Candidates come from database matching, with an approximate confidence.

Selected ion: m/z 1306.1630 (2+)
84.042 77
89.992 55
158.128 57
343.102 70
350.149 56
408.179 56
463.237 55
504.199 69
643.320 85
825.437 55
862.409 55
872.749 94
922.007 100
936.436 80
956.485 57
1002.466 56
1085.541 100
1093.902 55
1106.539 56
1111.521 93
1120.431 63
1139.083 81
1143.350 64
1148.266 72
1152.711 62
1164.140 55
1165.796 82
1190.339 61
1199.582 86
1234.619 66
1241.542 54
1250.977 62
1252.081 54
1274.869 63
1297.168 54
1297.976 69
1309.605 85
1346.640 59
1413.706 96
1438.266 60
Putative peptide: EALAQC(+57.02)VLAEIPQQVVGYFNAYK 60%
Observed mass: 2610.311 Da
What each peak is: 862.409 [y7+], 1413.706 [y12+], 956.485 [b9+], 1085.541 [b10+], 1297.168 [precursor-H2O++]

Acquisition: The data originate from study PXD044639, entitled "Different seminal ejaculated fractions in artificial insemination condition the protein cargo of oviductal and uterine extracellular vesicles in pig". The biological material was derived from Sus scrofa domesticus. Peptides were produced with trypsin as the protease. Acquired with CID fragmentation.